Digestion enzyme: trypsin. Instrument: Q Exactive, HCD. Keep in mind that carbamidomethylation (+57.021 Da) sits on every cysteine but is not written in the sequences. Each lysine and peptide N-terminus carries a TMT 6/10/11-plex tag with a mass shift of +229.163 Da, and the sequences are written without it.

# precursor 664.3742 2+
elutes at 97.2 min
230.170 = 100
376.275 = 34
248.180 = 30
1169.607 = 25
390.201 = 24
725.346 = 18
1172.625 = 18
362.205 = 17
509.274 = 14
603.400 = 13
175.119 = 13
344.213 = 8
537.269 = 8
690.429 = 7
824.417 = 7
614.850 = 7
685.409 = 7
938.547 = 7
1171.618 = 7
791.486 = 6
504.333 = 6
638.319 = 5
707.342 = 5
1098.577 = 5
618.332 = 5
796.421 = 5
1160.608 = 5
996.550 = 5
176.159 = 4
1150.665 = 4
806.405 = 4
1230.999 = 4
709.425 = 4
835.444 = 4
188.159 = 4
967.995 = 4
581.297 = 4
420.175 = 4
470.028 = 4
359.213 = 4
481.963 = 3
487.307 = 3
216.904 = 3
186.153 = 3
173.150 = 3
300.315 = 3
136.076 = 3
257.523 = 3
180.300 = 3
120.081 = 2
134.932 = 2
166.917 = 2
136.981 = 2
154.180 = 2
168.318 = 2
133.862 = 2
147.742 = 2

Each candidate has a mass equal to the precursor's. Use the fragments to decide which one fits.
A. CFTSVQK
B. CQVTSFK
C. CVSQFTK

CFTSVQK, choice A.

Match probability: 0.99
Assigned peaks: 376.275 (y1), 504.333 (y2), 603.400 (y3), 690.429 (y4), 791.486 (y5), 938.547 (y6), 390.201 (b1), 537.269 (b2), 638.319 (b3), 725.346 (b4), 824.417 (b5), 487.307 (y2-NH3), 707.342 (b4-H2O), 806.405 (b5-H2O), 362.205 (a1), 509.274 (a2), 796.421 (a5), 120.081 (F immonium), 230.170 (cleaved tag)